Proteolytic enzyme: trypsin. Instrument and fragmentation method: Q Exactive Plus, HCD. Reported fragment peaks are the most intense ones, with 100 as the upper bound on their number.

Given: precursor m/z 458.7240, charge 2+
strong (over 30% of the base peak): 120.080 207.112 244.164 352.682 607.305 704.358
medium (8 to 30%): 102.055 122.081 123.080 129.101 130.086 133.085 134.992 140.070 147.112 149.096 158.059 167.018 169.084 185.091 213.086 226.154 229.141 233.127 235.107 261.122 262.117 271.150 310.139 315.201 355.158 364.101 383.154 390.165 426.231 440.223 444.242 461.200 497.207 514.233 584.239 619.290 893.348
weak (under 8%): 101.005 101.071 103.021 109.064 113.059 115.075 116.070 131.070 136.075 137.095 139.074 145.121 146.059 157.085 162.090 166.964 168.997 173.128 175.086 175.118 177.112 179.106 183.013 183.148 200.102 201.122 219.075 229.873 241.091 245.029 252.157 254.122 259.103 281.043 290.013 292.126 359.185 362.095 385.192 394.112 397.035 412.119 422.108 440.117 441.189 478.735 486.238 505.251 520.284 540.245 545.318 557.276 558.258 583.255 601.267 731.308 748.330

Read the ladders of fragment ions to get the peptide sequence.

The neutral mass of the precursor (m/z 458.7240, 2+) is 915.433 Da.

Reading from the C-terminal end, the y series starts at water plus a proton (19.018):
y1 147.112: +128.094 = K
y2 244.164: +97.052 = P
y3 315.201: +71.037 = A
y4 444.242: +129.041 = E
y5 607.305: +163.063 = Y
y6 704.358: +97.053 = P
Subtract the last y ion from the whole peptide (MH+): 212.08 = a gap (could be D + P, in either order)

b fragments, read from the N-terminus, starting with one proton (1.007):
b2 213.086: +212.079 = a gap (could be D + P, in either order)
b3 310.139: +97.053 = P

Sequence with mass gaps: <gap 212.079>PYEAPK.

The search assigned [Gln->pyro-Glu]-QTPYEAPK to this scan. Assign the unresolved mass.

The gap of 212.079 is [Gln->pyro-Glu]-QT, calculated 212.080.
Calculated mass 915.434 Da; observed 915.433 Da.

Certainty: 0.99
Assignments: 101.071 -> imm Q | 102.055 -> imm E | 129.101 -> y1-H2O | 130.086 -> y1-NH3 | 136.075 -> imm Y | 147.112 -> y1 | 185.091 -> a2 | 213.086 -> b2 | 226.154 -> y2-H2O | 244.164 -> y2 | 292.126 -> b3-H2O | 310.139 -> b3 | 315.201 -> y3 | 352.682 -> y6++ | 390.165 -> PYE internal | 426.231 -> y4-H2O | 444.242 -> y4 | 461.200 -> PYEA internal | 607.305 -> y5 | 704.358 -> y6